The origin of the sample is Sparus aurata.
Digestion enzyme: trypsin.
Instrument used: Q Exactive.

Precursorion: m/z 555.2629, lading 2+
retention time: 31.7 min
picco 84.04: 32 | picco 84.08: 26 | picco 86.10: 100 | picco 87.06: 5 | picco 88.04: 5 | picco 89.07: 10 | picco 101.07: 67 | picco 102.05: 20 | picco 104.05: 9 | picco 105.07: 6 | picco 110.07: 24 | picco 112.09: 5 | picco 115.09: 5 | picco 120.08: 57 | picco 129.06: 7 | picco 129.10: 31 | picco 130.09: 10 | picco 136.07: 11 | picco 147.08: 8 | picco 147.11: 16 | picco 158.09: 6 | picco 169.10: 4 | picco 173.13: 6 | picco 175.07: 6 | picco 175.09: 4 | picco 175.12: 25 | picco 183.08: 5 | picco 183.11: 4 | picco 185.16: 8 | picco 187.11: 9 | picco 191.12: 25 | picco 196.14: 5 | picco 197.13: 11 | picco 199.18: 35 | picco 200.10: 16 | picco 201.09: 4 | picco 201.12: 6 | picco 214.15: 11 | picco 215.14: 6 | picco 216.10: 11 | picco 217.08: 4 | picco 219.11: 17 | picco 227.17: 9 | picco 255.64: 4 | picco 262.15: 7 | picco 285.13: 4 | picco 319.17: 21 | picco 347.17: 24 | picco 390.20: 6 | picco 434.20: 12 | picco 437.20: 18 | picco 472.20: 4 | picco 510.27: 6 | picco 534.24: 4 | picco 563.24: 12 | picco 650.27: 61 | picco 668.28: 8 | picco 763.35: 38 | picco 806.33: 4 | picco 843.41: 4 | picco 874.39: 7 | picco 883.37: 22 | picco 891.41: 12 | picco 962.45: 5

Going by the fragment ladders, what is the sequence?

Precursor m/z 555.2629 at 2+ works out to 1108.511 Da neutral mass.

In the y series, reading runs from the C-terminus and begins at water plus a proton (19.018):
y1 175.12: +156.10 = R
y3 319.17: +144.05 = possibly G + S (order not shown)
y4 434.20: +115.03 = D
y5 563.24: +129.04 = E
y6 650.27: +87.03 = S
y7 763.35: +113.08 = L/I
y8 891.41: +128.06 = Q
y9 962.45: +71.04 = A
From the end of the y ladder to the whole peptide (MH+): 147.07 = F

Starting from a proton (1.007), the b series reads from the N-terminus:
b2 219.11: +218.10 = possibly A + F (order not shown)
b3 347.17: +128.06 = Q

What the steps support is FAQLSED<144.05>R; they leave the rest open. I and L are not distinguished.

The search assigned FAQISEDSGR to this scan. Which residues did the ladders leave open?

SG accounts for the 144.05 gap (calc. 144.053).
Whole peptide: calculated 1108.515 Da, measured 1108.511.

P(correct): 99%
What each peak is: y1 175.12, y3 319.17, y4 434.20, y5 563.24, y6 650.27, y7 763.35, y8 891.41, y9 962.45, b2 219.11, b3 347.17, y1-NH3 158.09, y8-NH3 874.39, y8-H2O++ 437.20, a2 191.12, IS-CO internal 173.13, IS-H2O internal 183.11, AQ internal 200.10, IS internal 201.12, SE internal 217.08, immonium E-H2O 84.04, immonium L/I 86.10, immonium D 88.04, immonium Q 101.07, immonium E 102.05, immonium R-NH3 112.09, immonium F 120.08